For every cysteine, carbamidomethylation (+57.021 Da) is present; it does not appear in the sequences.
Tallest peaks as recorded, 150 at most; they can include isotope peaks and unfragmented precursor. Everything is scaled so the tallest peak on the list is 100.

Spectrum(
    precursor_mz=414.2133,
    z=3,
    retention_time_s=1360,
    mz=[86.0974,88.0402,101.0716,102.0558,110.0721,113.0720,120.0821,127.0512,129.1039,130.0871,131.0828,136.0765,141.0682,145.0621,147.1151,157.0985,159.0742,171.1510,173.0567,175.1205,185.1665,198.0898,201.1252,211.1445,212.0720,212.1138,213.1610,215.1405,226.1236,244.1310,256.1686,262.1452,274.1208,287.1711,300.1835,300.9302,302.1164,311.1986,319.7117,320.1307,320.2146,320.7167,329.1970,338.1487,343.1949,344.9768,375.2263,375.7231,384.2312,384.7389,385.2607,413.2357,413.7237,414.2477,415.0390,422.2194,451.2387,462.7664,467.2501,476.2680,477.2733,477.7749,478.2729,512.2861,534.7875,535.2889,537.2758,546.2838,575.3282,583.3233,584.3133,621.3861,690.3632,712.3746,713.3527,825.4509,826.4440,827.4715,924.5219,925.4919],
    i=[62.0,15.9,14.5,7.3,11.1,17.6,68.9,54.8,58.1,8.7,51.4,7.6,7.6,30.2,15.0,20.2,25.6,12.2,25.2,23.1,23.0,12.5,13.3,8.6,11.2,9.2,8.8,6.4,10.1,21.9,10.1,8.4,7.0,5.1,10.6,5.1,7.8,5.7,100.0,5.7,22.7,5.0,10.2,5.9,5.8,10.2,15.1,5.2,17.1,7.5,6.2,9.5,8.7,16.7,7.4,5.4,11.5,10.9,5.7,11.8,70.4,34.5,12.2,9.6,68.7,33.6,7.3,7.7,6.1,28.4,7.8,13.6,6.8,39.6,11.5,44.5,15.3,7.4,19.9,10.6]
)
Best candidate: GDDWEPRPLR
Probability: 0.99
Modifications: none; Chemical formula: C54H81N17O17; Theoretical neutral mass: 1239.5996 Da; Precursor mass error: +14.8 ppm; Cleavages seen: 6 of 9; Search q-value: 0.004; Protein match: BAG family molecular chaperone regulator 3 (BAG3, O95817); Protein positions: 252-261; Protein's organism: Homo sapiens; Residues whose order the peaks leave open: G1-D2, P6-R7, P8-L9
What each peak is:
immonium L/I 86.0974
immonium D 88.0402
immonium E 102.0558
a2 145.0621
b2 173.0567
y1 175.1205
y5-17^2 311.1986
y5^2 319.7117
y5^2+i 320.2146
y5^2+2i 320.7167
y6-18^2 375.2263
y6-17^2 375.7231
y6^2 384.2312
y3 385.2607
y7^2 477.2733
y7^2+i 477.7749
y7^2+2i 478.2729
y8^2 534.7875
y8^2+i 535.2889
y5-17 621.3861

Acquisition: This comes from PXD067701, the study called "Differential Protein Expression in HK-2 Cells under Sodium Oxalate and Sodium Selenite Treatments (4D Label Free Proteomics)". The biological material was derived from Homo sapiens. Human proximal tubular HK-2 cells were exposed to sodium oxalate (with sodium selenite also studied) to investigate oxalate-induced injury and ferroptosis by label-free proteomics. These runs hold untreated HK-2 cells and sodium oxalate-treated cells, three replicates each. Sample details: strain: HK-2; material: cells. The sample was digested using trypsin. Instrument: Q Exactive; fragmentation: HCD.